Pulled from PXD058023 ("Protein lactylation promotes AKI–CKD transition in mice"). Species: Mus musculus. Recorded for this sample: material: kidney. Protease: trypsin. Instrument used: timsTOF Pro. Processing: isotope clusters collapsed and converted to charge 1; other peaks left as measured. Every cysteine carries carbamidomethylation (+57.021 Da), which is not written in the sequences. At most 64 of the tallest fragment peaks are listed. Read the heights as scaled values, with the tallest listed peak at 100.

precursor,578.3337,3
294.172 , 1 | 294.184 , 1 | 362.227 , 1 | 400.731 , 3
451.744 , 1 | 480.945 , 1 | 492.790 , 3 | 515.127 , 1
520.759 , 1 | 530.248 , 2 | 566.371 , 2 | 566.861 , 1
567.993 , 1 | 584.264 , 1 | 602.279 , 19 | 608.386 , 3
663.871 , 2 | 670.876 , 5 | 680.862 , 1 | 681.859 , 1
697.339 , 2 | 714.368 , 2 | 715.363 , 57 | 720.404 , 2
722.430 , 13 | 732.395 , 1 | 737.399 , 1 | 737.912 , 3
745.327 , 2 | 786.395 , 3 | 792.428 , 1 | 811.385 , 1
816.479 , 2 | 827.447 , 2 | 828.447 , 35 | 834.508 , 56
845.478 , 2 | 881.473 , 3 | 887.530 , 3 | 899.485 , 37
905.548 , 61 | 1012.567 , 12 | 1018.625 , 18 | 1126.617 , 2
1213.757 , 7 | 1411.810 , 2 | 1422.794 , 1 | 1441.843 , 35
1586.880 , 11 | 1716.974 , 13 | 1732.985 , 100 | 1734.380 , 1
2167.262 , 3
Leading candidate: GKSEAEILAINK[hydroxyisobutyryl]VFK (very likely, 90%)
Modified residues: hydroxyisobutyrylation on K12; Molecular formula: C79H133N19O24; Theoretical neutral mass: 1731.9771 Da; Backbone bonds with an ion: 9 of 14; Source protein: Acylcarnitine hydrolase (Ces2c, Q91WG0); Residues: 296-310; Measured neutral mass: 1731.979 Da; Stretches of unproven order: G1-E6
Ion assignments:
294.172 , 1 none | 294.184 , 1 y2 | 362.227 , 1 none | 400.731 , 3 none
451.744 , 1 none | 480.945 , 1 none | 492.790 , 3 none | 515.127 , 1 none
520.759 , 1 none | 530.248 , 2 none | 566.371 , 2 none | 566.861 , 1 none
567.993 , 1 none | 584.264 , 1 b6-H2O | 602.279 , 19 b6 | 608.386 , 3 none
663.871 , 2 none | 670.876 , 5 b12^2+ | 680.862 , 1 none | 681.859 , 1 none
697.339 , 2 none | 714.368 , 2 none | 715.363 , 57 b7 | 720.404 , 2 b13^2+
722.430 , 13 none | 732.395 , 1 none | 737.399 , 1 none | 737.912 , 3 none
745.327 , 2 none | 786.395 , 3 none | 792.428 , 1 none | 811.385 , 1 none
816.479 , 2 none | 827.447 , 2 none | 828.447 , 35 b8 | 834.508 , 56 y6
845.478 , 2 none | 881.473 , 3 b9-H2O | 887.530 , 3 none | 899.485 , 37 b9
905.548 , 61 y7 | 1012.567 , 12 b10 | 1018.625 , 18 y8 | 1126.617 , 2 b11
1213.757 , 7 none | 1411.810 , 2 none | 1422.794 , 1 b13-NH3 | 1441.843 , 35 none
1586.880 , 11 b14 | 1716.974 , 13 none | 1732.985 , 100 precursor | 1734.380 , 1 none
2167.262 , 3 none